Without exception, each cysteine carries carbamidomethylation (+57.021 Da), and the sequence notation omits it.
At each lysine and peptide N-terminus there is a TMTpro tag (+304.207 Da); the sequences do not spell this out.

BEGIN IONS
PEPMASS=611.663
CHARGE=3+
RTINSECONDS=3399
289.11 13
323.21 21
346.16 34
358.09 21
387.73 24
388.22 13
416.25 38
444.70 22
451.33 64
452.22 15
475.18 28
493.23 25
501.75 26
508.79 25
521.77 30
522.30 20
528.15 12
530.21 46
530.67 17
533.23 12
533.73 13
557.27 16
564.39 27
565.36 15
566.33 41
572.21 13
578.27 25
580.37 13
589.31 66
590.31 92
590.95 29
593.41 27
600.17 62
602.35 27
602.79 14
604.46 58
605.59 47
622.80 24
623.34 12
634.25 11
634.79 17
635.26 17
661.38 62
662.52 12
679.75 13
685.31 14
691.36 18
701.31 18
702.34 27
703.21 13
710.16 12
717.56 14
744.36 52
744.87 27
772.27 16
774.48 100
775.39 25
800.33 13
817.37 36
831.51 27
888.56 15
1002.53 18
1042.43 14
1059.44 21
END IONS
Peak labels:
| m/z | ion |
|---|---|
| 289.11 | y_2 |
| 346.16 | y_3 |
| 475.18 | y_4 |
| 589.31 | y_5 |
| 702.34 | y_6 |
| 817.37 | y_7 |
| 1002.53 | y_9 |
| 501.75 | y_9++ |
| 1059.44 | y_10 |
| 530.21 | y_10++ |
| 604.46 | b_3 |
| 661.38 | b_4 |
| 774.48 | b_5 |
| 831.51 | b_6 |
| 888.56 | b_7 |
| 444.70 | b_7++ |
| 508.79 | b_8++ |
| 566.33 | b_9++ |
| 622.80 | b_10++ |
| 744.36 | b_12++ |
| 572.21 | y_5-NH3 |
| 685.31 | y_6-NH3 |
| 662.52 | b_4 M+1 |
| 703.21 | y_6 M+1 |
| 775.39 | b_5 M+1 |
ID: SLVGIGGQDLNEGNR
P(correct): 0.99
Matched intensity: 47%
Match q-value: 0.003
From protein: Plastin-2 (LCP1, P13796)
Position in protein: 474-488
Taxon: Homo sapiens
Precursor neutral mass: 1831.967 Da
Order taken from the database: S1-V3, N14-R15

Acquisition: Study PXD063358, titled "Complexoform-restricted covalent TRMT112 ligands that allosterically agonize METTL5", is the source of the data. Biological source: Homo sapiens. Experimental condition: strain: Ramos; material: cells; extract: streptavidin enrichment of probe-labelled proteins (protein-directed ABPP); method: TMT multiplex, MS3, Orbitrap; multiplexed conditions: DMSO or competitors FWG-1A, FWG-1B, FWG-2A, FWG-2B (50 µM, 3 h) followed by alkyne probes FWG-3A, FWG-3B, FWG-4A, FWG-4B (10 µM, 1 h); fraction: 06. The peptides result from digestion with trypsin. Note that fragmentation was by CID. The fragment scans are low resolution (about ±0.5 m/z).